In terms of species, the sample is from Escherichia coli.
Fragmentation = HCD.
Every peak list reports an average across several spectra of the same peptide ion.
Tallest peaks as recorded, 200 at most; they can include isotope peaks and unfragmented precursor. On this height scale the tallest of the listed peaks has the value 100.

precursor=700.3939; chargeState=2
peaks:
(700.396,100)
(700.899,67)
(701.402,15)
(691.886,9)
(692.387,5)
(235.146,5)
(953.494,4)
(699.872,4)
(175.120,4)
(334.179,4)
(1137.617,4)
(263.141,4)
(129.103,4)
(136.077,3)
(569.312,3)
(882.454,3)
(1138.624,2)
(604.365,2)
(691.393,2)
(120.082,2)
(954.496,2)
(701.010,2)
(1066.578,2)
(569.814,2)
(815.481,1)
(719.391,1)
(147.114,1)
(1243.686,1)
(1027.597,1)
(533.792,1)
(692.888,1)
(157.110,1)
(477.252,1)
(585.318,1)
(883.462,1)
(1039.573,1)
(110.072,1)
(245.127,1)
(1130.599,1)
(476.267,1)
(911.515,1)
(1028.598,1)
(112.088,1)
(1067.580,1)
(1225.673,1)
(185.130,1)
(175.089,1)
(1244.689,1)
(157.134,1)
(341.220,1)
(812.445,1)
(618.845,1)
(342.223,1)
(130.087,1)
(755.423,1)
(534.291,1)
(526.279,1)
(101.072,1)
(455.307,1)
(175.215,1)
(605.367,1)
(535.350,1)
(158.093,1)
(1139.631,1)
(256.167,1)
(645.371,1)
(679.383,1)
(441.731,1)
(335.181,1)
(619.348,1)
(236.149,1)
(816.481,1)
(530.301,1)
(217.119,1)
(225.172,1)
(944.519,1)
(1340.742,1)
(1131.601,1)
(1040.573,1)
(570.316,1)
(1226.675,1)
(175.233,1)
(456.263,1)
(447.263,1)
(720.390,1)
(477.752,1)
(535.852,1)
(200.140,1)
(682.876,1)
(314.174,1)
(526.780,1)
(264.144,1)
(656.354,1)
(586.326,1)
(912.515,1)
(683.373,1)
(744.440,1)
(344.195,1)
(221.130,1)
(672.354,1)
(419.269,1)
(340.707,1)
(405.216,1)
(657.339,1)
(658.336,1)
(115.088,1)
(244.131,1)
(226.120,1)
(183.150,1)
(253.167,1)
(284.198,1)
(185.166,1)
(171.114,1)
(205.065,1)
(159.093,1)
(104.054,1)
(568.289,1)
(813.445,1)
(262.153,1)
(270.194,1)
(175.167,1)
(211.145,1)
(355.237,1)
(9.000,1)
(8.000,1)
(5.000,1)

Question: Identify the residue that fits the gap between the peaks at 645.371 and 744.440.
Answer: Gap 99.069: valine (V), residue mass 99.068.

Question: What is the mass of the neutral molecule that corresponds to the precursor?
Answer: 1398.773 Da, the result of (m/z minus 1.00728) times 2.

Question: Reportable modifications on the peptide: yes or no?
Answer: No modification to report.

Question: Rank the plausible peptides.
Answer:
#1 RLWEAVGVQVSR | near certain, 99%

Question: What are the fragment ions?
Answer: 101.072 [Imm-Q] | 112.088 [Imm-R-NH3] | 157.110 [y1-H2O] | 158.093 [y1-NH3] | 159.093 [Imm-W] | 175.120 [y1] | 245.127 [y2-NH3] | 253.167 [b2-NH3] | 256.167 [internal VGV] | 262.153 [y2] | 270.194 [b2] | 344.195 [y3-NH3] | 568.289 [b4-NH3] | 585.318 [b4] | 586.326 [b4 M+1] | 645.371 [y6] | 656.354 [b5] | 691.393 [p-H2O++] | 691.886 [p-NH3++] | 692.387 [p-NH3++ M+1] | 692.888 [p-NH3++ M+2] | 700.396 [p++] | 700.899 [p++ M+1] | 701.402 [p++ M+2] | 744.440 [y7] | 755.423 [b6] | 812.445 [b7] | 813.445 [b7 M+1] | 815.481 [y8] | 816.481 [y8 M+1] | 911.515 [b8] | 912.515 [b8 M+1] | 944.519 [y9] | 1039.573 [b9] | 1040.573 [b9 M+1] | 1130.599 [y10] | 1131.601 [y10 M+1] | 1225.673 [b11] | 1226.675 [b11 M+1] | 1243.686 [y11] | 1244.689 [y11 M+1]